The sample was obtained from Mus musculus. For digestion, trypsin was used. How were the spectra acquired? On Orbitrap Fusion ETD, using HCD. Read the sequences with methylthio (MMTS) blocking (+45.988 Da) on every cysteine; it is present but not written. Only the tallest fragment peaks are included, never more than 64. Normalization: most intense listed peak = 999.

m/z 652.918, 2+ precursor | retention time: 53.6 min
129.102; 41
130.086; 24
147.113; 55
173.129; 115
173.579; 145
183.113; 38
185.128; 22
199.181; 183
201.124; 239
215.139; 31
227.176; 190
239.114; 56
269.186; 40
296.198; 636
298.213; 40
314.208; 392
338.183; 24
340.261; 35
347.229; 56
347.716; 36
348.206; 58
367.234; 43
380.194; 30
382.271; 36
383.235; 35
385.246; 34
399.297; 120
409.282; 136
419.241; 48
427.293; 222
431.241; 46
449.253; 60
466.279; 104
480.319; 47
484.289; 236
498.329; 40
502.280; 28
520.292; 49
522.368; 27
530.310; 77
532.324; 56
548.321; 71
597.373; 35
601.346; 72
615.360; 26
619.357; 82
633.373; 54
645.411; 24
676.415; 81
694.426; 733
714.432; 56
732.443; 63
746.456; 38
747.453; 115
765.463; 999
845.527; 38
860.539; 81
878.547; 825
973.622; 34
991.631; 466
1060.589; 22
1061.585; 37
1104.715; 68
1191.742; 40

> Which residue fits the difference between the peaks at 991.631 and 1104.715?
They sit 113.084 apart, and that matches leucine or isoleucine (L/I) (residue mass 113.084).

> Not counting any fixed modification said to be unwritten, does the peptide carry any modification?
No modification to report.

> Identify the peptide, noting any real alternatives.
LSILIAPIHTVK 99%

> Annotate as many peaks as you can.
147.113 (y(1)), 347.229 (y(3)), 484.289 (y(4)), 597.373 (y(5)), 694.426 (y(6)), 347.716 (y(6)++), 765.463 (y(7)), 383.235 (y(7)++), 878.547 (y(8)), 991.631 (y(9)), 1104.715 (y(10)), 1191.742 (y(11)), 201.124 (b(2)), 314.208 (b(3)), 427.293 (b(4)), 129.102 (y(1)-H2O), 130.086 (y(1)-NH3), 466.279 (y(4)-H2O), 676.415 (y(6)-H2O), 747.453 (y(7)-H2O), 860.539 (y(8)-H2O), 973.622 (y(9)-H2O), 183.113 (b(2)-H2O), 296.198 (b(3)-H2O), 409.282 (b(4)-H2O), 522.368 (b(5)-H2O), 173.129 (a(2)), 399.297 (a(4)), 185.128 (internal-IA), 199.181 (internal-IL-CO), 227.176 (internal-IL), 239.114 (internal-HT), 298.213 (internal-LIA), 338.183 (internal-HTV), 340.261 (internal-ILI), 348.206 (internal-PIH), 419.241 (internal-APIH), 449.253 (internal-PIHT), 548.321 (internal-PIHTV)